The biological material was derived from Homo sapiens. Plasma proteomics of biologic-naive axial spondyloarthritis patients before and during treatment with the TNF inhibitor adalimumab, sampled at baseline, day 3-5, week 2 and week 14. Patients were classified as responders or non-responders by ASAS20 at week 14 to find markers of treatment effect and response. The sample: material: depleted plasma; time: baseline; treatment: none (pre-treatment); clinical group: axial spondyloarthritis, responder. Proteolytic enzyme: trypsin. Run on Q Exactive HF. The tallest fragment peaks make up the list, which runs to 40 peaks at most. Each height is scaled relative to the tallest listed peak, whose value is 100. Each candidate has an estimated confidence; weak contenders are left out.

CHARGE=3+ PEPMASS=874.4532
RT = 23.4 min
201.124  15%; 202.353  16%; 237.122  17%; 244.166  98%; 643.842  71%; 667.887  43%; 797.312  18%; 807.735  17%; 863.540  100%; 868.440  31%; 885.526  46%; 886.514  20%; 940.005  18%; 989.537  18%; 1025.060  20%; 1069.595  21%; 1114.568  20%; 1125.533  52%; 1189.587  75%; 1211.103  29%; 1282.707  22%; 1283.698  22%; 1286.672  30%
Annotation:
244.166  y2
1189.587  b20++
1125.533  b19++
868.440  parent-H2O+++
1211.103  y20++
1069.595  y8
1025.060  y17++
1114.568  b10
940.005  y15++
989.537  y16++
201.124  b2
ID: SLNEEAVKKDN(+0.98)SVHWERPQ(+0.98)KPK
Match confidence: more likely than not, 70%
Measured neutral mass: 2620.338 Da